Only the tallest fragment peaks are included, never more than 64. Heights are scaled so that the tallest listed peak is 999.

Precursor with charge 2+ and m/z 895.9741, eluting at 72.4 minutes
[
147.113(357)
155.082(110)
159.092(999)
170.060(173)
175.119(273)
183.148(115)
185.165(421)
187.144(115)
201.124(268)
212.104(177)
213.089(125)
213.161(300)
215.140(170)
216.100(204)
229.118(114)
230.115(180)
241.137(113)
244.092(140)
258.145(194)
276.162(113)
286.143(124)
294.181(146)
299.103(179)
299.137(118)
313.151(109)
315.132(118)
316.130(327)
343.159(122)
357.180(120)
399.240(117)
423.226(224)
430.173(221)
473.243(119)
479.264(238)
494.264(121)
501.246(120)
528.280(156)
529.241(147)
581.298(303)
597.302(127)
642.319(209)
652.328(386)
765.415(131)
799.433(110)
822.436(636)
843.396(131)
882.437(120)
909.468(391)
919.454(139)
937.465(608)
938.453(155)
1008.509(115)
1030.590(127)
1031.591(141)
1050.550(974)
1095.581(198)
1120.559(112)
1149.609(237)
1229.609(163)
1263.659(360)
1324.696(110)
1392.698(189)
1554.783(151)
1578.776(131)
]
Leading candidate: VIWENVLDGLASAFEK (confidence 99%)
Molecular formula: C83H127N19O25; Bond coverage: 13 of 15
Labelled peaks:
[
147.113(357) "y1"
155.082(110) "none"
159.092(999) "W immonium"
170.060(173) "none"
175.119(273) "none"
183.148(115) "none"
185.165(421) "a2"
187.144(115) "none"
201.124(268) "internal-LD-CO"
212.104(177) "internal-ASA-H2O"
213.089(125) "none"
213.161(300) "b2"
215.140(170) "none"
216.100(204) "internal-EN-CO"
229.118(114) "internal-LD"
230.115(180) "internal-ASA"
241.137(113) "none"
244.092(140) "internal-EN"
258.145(194) "y2-H2O"
276.162(113) "none"
286.143(124) "none"
294.181(146) "none"
299.103(179) "none"
299.137(118) "none"
313.151(109) "none"
315.132(118) "none"
316.130(327) "internal-WE"
343.159(122) "internal-ENV"
357.180(120) "internal-DGLA"
399.240(117) "b3"
423.226(224) "y3"
430.173(221) "internal-WEN"
473.243(119) "none"
479.264(238) "none"
494.264(121) "y4"
501.246(120) "none"
528.280(156) "b4"
529.241(147) "internal-WENV"
581.298(303) "y5"
597.302(127) "none"
642.319(209) "b5"
652.328(386) "y6"
765.415(131) "y7"
799.433(110) "none"
822.436(636) "y8"
843.396(131) "none"
882.437(120) "none"
909.468(391) "none"
919.454(139) "y9-H2O"
937.465(608) "y9"
938.453(155) "none"
1008.509(115) "b9-H2O"
1030.590(127) "none"
1031.591(141) "none"
1050.550(974) "y10"
1095.581(198) "none"
1120.559(112) "none"
1149.609(237) "y11"
1229.609(163) "none"
1263.659(360) "y12"
1324.696(110) "none"
1392.698(189) "y13"
1554.783(151) "none"
1578.776(131) "y14"
]

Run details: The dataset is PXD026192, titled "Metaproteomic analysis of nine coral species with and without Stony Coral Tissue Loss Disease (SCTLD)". Conditions of this sample: organism: Pseudodiploria clivosa; material: coral nubbin (tissue with skeleton). The protease used was trypsin. Note that the instrument was Orbitrap Fusion Lumos.